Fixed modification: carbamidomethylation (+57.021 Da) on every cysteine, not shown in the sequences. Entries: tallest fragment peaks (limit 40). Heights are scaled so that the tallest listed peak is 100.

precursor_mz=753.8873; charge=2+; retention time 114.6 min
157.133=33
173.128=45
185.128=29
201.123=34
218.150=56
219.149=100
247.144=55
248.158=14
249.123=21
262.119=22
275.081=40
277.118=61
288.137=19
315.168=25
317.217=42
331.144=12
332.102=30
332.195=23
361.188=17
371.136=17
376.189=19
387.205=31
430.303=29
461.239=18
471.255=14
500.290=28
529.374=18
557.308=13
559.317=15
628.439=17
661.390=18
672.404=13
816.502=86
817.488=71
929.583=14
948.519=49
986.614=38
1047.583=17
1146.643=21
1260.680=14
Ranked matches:
  TVNM[Oxidation]MELINNIAK: possible
  TVNMM[Oxidation]ELINNIAK: possible
Localization is not certain.
From protein: ATP synthase subunit beta (atpD, Q1LHL0)
Location: 163-175
Peak labels (best match): 173.128 a2+, 201.123 b2+, 218.150 y2+, 315.168 b3+, 559.317 y5+, 672.404 y6+
Apparently also in the isolation window: VFNCGIGMVVIVAK [z=2] - 247.144 b2+, 317.217 y3+, 361.188 b3+, 430.303 y4+, 628.439 y6+, 816.502 y8+, 929.583 y9+, 1146.643 y11+, 1260.680 y12+

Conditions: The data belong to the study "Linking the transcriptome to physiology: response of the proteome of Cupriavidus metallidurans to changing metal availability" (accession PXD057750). Sampled organism(s): Cupriavidus metallidurans CH34. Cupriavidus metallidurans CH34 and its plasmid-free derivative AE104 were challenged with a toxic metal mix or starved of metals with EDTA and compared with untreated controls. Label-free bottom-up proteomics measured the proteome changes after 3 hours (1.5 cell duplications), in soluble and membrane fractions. Ultrasonication, ultracentrifugation into soluble and membrane fractions, SP3 digestion with trypsin/Lys-C, C18 cleanup; 180 min nanoLC gradient, Orbitrap Exploris 480 with FAIMS, label-free. Sample conditions: medium: Tris-buffered mineral salt medium with sodium gluconate. The digesting enzyme was trypsin. Precursors were fragmented using HCD; instrument: Orbitrap Exploris 480.